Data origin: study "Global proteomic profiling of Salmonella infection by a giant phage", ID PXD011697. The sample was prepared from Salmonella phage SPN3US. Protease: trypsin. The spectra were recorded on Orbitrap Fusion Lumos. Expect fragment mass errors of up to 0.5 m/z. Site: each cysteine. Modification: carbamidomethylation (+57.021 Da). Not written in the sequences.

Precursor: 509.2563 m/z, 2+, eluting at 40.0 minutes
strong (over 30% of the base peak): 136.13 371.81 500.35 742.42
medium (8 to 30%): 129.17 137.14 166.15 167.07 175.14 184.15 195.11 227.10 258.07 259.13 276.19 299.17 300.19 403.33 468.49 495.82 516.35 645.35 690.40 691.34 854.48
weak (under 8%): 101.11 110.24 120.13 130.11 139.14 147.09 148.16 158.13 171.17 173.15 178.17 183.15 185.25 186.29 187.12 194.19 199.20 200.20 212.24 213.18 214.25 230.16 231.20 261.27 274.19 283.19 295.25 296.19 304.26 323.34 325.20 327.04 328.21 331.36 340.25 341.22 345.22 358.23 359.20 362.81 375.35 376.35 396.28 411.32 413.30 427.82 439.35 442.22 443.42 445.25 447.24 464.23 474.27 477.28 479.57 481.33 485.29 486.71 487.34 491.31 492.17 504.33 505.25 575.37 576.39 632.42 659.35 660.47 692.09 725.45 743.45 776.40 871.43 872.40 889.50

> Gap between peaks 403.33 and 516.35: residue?
gap=113.02; residue=leucine or isoleucine (L/I); residue mass=113.08

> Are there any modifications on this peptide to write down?
Yes. The peptide carries the following: oxidation on M2.

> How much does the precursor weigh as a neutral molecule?
1016.498 Da, found by subtracting 1.00728 from the m/z and multiplying the difference by 2.

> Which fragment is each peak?
101.11 a1
158.13 y1-NH3
175.14 y1
258.07 b2-H2O
259.13 b2-NH3
276.19 b2
304.26 y2
345.22 a3
371.81 y6 2+
403.33 y3
485.29 b4-NH3
500.35 p-H2O 2+
516.35 y4
645.35 y5
725.45 y6-NH3
742.42 y6
743.45 y6 13C
871.43 y7-H2O
889.50 y7

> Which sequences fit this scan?
1. QM(+15.99)PEIVER (prob. 0.99)